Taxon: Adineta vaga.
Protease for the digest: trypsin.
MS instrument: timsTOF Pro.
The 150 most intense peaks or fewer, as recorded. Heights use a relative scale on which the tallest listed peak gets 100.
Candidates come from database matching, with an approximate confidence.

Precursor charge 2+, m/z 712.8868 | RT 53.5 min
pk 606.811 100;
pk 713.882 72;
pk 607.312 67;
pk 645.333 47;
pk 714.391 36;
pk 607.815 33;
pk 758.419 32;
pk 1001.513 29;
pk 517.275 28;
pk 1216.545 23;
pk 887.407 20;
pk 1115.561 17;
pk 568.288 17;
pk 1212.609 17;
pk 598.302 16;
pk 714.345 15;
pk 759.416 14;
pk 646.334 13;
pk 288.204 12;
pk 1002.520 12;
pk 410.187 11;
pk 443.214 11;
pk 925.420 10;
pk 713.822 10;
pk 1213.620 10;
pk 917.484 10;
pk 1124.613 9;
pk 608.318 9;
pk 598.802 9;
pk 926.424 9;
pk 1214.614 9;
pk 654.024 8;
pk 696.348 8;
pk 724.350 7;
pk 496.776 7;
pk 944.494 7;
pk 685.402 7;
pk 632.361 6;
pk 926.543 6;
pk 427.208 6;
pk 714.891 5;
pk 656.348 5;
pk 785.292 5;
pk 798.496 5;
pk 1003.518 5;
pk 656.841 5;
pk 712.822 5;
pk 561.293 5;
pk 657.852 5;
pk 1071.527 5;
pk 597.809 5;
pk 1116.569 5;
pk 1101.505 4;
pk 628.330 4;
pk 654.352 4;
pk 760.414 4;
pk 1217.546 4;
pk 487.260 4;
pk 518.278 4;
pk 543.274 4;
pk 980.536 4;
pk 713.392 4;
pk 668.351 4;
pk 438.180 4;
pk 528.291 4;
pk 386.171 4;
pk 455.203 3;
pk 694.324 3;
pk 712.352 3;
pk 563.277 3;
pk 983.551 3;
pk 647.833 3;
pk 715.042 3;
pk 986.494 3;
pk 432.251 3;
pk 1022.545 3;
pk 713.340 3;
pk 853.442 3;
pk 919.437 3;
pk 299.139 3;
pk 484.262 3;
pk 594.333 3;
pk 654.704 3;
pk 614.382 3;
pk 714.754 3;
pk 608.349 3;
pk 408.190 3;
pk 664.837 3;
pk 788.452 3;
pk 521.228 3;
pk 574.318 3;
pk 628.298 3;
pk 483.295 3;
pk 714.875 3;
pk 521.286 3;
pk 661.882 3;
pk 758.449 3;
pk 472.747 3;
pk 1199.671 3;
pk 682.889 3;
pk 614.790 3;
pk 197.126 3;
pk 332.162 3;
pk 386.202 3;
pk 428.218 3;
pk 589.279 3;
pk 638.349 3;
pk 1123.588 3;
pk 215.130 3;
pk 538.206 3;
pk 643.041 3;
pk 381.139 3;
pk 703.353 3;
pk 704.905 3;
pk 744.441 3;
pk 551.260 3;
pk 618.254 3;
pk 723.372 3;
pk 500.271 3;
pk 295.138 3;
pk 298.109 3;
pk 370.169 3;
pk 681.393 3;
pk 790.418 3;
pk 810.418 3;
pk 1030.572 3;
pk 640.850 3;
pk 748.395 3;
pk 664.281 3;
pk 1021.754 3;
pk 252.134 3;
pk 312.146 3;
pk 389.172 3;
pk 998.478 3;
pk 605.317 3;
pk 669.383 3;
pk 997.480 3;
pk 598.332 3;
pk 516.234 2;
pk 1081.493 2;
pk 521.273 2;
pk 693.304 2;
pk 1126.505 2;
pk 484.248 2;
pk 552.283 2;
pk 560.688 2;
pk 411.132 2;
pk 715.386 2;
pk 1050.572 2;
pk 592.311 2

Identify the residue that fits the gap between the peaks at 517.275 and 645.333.
The separation is 128.058, consistent with glutamine (Q) at residue mass 128.059.

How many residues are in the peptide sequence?
It contains 13 residues.

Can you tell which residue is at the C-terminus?
R, that is, arginine.

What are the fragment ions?
| m/z | ion |
|---|---|
| 288.204 | y2 |
| 386.202 | y3-NH3 |
| 455.203 | int. PNGW |
| 472.747 | y8(2+) |
| 517.275 | y5 |
| 518.278 | y5 M+1 |
| 568.288 | int. PNGWI |
| 597.809 | y11-H2O(2+) |
| 598.302 | y11-NH3(2+) |
| 598.802 | y11-NH3(2+) M+1 |
| 606.811 | y11(2+) |
| 607.312 | y11(2+) M+1 |
| 607.815 | y11(2+) M+2 |
| 608.318 | y11(2+) M+3 |
| 628.298 | y6-NH3 |
| 645.333 | y6 |
| 646.334 | y6 M+1 |
| 647.833 | y12-NH3(2+) |
| 656.348 | y12(2+) |
| 696.348 | int. PNGWIQ |
| 758.419 | y7 |
| 759.416 | y7 M+1 |
| 760.414 | y7 M+2 |
| 944.494 | y8 |
| 1001.513 | y9 |
| 1002.520 | y9 M+1 |
| 1003.518 | y9 M+2 |
| 1022.545 | b10 |
| 1115.561 | y10 |
| 1116.569 | y10 M+1 |
| 1212.609 | y11 |
| 1213.620 | y11 M+1 |
| 1214.614 | y11 M+2 |

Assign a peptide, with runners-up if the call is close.
1. IVPNGWIQGGDIR [firm]
Probably co-isolated: LETGVQIVVGTPGR, 2+, precursor 713.41. Ions: y5 487.260, b5 500.271, b6 628.330, y7 685.402, y9 926.543